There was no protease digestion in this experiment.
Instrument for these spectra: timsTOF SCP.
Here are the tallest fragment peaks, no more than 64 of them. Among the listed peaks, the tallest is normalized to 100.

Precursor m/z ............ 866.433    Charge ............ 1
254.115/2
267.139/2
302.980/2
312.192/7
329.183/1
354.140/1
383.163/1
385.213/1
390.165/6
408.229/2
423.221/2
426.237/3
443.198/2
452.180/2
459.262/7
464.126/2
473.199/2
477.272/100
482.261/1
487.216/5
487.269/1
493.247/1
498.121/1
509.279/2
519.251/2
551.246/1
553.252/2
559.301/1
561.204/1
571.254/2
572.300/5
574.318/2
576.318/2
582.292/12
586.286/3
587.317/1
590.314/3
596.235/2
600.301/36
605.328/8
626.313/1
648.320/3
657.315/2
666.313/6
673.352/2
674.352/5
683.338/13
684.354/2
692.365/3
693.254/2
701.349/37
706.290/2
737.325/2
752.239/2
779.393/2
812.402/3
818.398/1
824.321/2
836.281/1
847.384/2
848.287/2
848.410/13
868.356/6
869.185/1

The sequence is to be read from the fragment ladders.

Neutral precursor mass: 865.426 Da, from m/z 866.433 at charge 1+.

y-ion series, C-terminus onward, starting at 19.018 (water plus a proton):
y? 477.272: +458.254 = a gap that this step does not resolve
y? 605.328: +128.056 = Q
y? 692.365: +87.037 = S
y? 779.393: +87.028 = S
The last y ion falls 87.04 short of MH+, which corresponds to S

b ladder (N-terminus first), start = proton (1.007):
b? 390.165: +389.158 = a gap that this step does not resolve
b? 487.216: +97.051 = P
b? 600.301: +113.085 = L/I
b? 701.349: +101.048 = T
MH+ less water exceeds the last b ion by 147.07, corresponding to F

For the matched peptide, SSSQPLTF, the calculated mass is 865.418 Da. Telling L from I takes more than these masses.

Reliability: 0.99
Peaks accounted for: 477.272 [y4]; 605.328 [y5]; 692.365 [y6]; 779.393 [y7]; 390.165 [b4]; 487.216 [b5]; 600.301 [b6]; 701.349 [b7]; 459.262 [y4-H2O]; 587.317 [y5-H2O]; 674.352 [y6-H2O]; 582.292 [b6-H2O]; 683.338 [b7-H2O]; 572.300 [a6]; 673.352 [a7]; 848.410 [parent-H2O]; 312.192 [int PLT]; 426.237 [int SQPL]